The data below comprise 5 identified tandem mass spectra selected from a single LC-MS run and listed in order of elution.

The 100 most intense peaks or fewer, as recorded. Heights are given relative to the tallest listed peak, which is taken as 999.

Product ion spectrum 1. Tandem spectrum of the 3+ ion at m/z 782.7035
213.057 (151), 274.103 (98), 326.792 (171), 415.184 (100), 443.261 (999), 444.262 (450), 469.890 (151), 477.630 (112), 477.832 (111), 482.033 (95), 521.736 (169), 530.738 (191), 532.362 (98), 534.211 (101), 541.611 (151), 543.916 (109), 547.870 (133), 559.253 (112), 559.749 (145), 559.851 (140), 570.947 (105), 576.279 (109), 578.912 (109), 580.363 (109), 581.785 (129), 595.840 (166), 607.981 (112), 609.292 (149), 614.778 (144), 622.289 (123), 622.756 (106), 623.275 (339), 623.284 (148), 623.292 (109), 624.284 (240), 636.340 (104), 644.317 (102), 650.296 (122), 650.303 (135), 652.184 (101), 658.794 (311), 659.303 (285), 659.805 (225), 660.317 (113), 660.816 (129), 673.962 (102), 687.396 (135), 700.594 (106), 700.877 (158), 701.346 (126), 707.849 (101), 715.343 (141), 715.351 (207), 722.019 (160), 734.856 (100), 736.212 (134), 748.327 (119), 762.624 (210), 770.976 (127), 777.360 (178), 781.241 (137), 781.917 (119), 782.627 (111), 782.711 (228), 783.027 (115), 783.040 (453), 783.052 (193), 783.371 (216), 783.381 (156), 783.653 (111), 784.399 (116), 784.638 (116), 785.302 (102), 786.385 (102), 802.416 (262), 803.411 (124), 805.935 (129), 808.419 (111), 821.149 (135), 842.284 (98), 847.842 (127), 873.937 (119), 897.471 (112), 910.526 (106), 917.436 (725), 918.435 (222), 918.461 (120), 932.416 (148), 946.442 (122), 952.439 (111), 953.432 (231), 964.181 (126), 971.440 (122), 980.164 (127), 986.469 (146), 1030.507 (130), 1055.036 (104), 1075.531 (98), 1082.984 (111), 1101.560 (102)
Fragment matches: 443.261 y4; 687.396 y6 +LM; 802.416 y7 +D; 917.436 y8 +D; 1030.507 y9 +I; 1101.560 y10 +A; 707.849 y13²⁺ +QGQ; 932.416 b7; 530.738 b8²⁺ +Q; 559.253 b9²⁺ +G; 623.284 b10²⁺ +Q; 658.794 b11²⁺ +A; 715.343 b12²⁺ +I; 952.439 b16²⁺; 784.399 y7-H2O; 521.736 b8-H2O²⁺; 614.778 b10-NH3²⁺; 650.296 b11-NH3²⁺; 782.711 precursor³⁺; 415.184 AIDD internal; 444.262 y4 isotope; 783.040 precursor³⁺ isotope; 783.052 precursor³⁺ isotope; 783.371 precursor³⁺ 2nd isotope; 783.381 precursor³⁺ 2nd isotope; 918.435 y8 isotope
Ranking:
- EM[+15.9949]EQRLEQGQAIDDLMPAQK [90%]
Mods: oxidation on M2
Mass error: -4.5 ppm

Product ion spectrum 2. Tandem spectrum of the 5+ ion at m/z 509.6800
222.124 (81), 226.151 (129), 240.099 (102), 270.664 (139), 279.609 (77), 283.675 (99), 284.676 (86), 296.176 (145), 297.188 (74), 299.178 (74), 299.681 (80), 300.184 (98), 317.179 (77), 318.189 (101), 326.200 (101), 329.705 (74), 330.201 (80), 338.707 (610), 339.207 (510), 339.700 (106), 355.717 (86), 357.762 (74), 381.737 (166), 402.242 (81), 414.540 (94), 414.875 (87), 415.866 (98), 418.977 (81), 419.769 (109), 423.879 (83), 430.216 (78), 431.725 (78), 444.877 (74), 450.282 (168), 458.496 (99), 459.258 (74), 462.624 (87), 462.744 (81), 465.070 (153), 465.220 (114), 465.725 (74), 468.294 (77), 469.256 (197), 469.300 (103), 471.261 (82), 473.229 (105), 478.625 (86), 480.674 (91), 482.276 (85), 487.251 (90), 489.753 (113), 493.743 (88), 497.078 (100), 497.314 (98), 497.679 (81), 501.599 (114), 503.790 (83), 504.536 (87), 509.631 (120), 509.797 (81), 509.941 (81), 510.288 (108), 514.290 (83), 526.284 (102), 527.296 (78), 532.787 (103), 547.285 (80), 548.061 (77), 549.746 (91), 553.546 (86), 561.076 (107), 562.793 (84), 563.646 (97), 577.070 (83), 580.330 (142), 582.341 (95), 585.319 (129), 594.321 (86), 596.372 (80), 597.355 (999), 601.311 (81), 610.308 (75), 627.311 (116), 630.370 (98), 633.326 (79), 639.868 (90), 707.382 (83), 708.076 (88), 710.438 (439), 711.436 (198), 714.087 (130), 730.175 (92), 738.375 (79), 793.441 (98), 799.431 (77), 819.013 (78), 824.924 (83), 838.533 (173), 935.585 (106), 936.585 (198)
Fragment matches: 450.282 y3 +FRK; 597.355 y4 +F; 299.178 y4²⁺; 710.438 y5 +L; 355.717 y5²⁺; 838.533 y6 +K; 419.769 y6²⁺; 935.585 y7 +P; 468.294 y7²⁺; 478.625 y11³⁺; 714.087 y17³⁺; 580.330 y4-NH3; 240.099 b2-CH4SO; 711.436 y5 isotope
Ranking:
- [+42.0106]-M[+15.9949]NTSFTRKSHTFLPKLFFRK [90%]
Mods: acetylation on the N-terminus and oxidation on M1
Mass error: +6.5 ppm

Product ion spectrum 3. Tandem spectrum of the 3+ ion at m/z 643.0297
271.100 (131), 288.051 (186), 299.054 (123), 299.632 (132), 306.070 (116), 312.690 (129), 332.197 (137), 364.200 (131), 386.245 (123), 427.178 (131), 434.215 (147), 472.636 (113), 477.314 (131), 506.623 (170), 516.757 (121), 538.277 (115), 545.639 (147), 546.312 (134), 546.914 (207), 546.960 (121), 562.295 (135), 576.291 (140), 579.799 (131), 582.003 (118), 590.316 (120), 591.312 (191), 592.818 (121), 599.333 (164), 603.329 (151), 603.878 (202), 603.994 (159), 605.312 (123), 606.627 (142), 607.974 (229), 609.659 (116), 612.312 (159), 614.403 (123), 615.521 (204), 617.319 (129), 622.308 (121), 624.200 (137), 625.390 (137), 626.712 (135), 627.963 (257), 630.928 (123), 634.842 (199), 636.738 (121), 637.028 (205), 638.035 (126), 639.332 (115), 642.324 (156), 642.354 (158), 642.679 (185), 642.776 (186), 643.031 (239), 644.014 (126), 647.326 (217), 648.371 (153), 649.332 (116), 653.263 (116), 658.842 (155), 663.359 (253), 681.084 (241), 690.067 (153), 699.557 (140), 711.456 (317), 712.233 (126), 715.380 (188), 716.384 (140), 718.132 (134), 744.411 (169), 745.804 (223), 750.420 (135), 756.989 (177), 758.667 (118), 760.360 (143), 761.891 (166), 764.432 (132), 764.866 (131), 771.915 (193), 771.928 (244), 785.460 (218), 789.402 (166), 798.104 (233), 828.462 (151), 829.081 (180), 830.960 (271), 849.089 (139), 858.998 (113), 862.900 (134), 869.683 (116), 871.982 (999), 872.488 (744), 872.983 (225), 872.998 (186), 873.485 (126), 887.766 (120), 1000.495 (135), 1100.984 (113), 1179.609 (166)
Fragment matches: 614.403 y5; 711.456 y6 +P; 1179.609 y10; 590.316 y10²⁺; 658.842 y11²⁺ +H; 715.380 y12²⁺ +I; 771.928 y13²⁺ +I; 828.462 y14²⁺ +L; 871.982 y15²⁺ +S; 637.028 precursor-H2O³⁺; 643.031 precursor³⁺; 872.488 y15²⁺ isotope; 872.983 y15²⁺ 2nd isotope; 873.485 y15²⁺ 3rd isotope
Ranking:
- AISLIIHHDSEPNLLVR [99%]
Mods: none
Mass error: -0.7 ppm

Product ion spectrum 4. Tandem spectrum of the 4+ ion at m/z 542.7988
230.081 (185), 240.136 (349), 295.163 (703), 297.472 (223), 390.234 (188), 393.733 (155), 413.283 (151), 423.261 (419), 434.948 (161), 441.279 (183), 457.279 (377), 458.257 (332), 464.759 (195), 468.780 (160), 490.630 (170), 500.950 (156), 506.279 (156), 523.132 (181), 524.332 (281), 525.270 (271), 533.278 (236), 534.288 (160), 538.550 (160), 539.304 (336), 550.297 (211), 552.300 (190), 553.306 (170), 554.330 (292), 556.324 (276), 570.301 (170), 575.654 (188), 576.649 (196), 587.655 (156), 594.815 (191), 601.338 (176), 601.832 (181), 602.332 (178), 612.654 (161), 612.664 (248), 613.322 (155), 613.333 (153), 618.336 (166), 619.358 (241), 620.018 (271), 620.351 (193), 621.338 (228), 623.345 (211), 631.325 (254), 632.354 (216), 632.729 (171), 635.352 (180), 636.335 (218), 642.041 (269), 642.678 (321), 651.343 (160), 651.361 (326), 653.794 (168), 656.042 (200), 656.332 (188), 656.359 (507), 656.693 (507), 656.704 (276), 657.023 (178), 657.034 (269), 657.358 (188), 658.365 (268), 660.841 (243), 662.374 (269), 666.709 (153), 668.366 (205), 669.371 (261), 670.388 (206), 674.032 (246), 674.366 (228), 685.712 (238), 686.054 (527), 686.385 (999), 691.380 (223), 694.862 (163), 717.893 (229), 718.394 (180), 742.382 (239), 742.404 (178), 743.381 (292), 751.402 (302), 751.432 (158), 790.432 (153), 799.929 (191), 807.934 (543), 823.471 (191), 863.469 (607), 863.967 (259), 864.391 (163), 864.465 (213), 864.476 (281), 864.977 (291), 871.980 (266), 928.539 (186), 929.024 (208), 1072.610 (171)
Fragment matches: 295.163 y2 +YL; 423.261 y3 +K; 552.300 y4 +E; 623.345 y5 +A; 751.432 y6 +K; 1072.610 y9 +HLA; 601.338 y10²⁺ +E; 686.385 y12²⁺ +GL; 500.950 y13³⁺ +E; 807.934 y14²⁺ +N; 576.649 y15³⁺ +I; 619.358 y16³⁺ +K; 464.759 y16⁴⁺; 685.712 y18³⁺ +AQ; 554.330 b5; 668.366 b6 +N; 742.404 y13-NH3²⁺; 651.343 b6-NH3; 799.929 b15-H2O²⁺; 538.550 precursor-NH3⁴⁺; 441.279 AQKI internal; 457.279 KAEK internal
Ranking:
- [+42.0106]-AAQKINEGLEHLAKAEKYL [99%]
Mods: acetylation on the N-terminus
Mass error: +1.1 ppm

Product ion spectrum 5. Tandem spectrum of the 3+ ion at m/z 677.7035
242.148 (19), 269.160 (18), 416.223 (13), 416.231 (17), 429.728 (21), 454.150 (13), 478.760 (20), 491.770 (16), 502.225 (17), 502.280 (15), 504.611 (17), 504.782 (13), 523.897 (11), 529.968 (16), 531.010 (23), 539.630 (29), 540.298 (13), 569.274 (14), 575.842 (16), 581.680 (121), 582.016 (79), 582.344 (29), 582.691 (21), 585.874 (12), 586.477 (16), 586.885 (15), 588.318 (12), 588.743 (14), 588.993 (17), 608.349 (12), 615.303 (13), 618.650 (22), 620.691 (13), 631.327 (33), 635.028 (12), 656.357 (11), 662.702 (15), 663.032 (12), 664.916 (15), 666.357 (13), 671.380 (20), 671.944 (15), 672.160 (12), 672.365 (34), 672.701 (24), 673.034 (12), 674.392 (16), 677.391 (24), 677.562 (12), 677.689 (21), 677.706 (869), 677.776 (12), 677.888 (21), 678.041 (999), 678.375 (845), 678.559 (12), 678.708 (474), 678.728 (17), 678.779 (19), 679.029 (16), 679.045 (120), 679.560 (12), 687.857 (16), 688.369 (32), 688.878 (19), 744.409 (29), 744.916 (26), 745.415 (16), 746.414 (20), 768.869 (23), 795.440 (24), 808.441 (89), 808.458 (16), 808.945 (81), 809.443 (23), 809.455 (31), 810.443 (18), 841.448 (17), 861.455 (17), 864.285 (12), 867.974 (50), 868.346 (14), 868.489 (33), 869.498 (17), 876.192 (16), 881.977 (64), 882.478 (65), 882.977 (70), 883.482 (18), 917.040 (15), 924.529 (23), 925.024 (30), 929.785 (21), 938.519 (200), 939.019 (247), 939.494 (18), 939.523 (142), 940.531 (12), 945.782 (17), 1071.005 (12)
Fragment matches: 269.160 y2 +LH; 416.231 y3 +F; 581.680 y14³⁺; 478.760 b7²⁺; 631.327 b10²⁺ +AYA; 744.409 b12²⁺ +II; 808.441 b13²⁺ +Q; 881.977 b14²⁺ +F; 938.519 b15²⁺ +L; 939.494 b7-NH3; 677.706 precursor³⁺; 582.016 y14³⁺ isotope; 678.041 precursor³⁺ isotope; 678.375 precursor³⁺ 2nd isotope; 678.708 precursor³⁺ 3rd isotope; 744.916 b12²⁺ isotope; 745.415 b12²⁺ 2nd isotope; 808.945 b13²⁺ isotope; 809.443 b13²⁺ 2nd isotope; 882.478 b14²⁺ isotope; 882.977 b14²⁺ 2nd isotope; 883.482 b14²⁺ 3rd isotope; 939.019 b15²⁺ isotope; 939.523 b15²⁺ 2nd isotope
Ranking:
- [+42.0106]-MDNRKRLAYAIIQFLH [99%]
Mods: acetylation on the N-terminus
Mass error: +0.1 ppm

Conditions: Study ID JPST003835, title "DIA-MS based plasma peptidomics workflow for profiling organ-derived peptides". Derived from Mus musculus. Experimental condition: material: cerebellum; extract: endogenous peptide extract. Digestion enzyme: none used. The data come from timsTOF HT.